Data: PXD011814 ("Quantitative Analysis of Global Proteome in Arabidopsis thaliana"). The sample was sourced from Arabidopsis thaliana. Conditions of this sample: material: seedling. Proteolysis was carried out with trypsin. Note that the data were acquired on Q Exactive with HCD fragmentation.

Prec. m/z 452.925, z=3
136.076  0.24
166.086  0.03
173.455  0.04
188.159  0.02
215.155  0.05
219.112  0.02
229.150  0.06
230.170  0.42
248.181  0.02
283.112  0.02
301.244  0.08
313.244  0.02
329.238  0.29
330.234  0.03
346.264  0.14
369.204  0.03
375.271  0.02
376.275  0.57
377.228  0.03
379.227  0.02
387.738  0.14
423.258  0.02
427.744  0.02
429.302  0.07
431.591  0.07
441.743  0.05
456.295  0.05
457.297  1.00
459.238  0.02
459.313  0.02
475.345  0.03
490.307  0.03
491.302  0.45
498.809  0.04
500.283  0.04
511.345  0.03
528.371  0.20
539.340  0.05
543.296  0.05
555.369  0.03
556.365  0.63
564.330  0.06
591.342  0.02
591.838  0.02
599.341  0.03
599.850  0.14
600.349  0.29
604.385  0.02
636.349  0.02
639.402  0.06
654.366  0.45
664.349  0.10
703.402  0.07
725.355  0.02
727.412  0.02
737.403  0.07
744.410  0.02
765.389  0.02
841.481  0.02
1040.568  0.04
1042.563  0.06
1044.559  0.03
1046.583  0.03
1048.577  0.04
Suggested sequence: (tmt)-VQVM(ox)YDK(tmt) [99%]
Modified residues: a TMT 6/10/11-plex tag on the N-terminus, oxidation on M4 and a TMT 6/10/11-plex tag on K7
Molecular formula: C55[13C]8H103N11[15N]2O17S
Measured neutral mass: 1355.753 Da
Peak identities: 457.297 -> b2, 556.365 -> b3, 376.275 -> y1, 491.302 -> y2, 654.366 -> y3, 230.170 -> intact tag, 329.238 -> b1, 136.076 -> imm(Y), 528.371 -> a3, 301.244 -> a1, 737.403 -> y4-CH4SO, 431.591 -> prec-CH4SO^3, 703.402 -> b4, 429.302 -> a2, 639.402 -> b4-CH4SO, 539.340 -> b3-NH3, 636.349 -> y3-H2O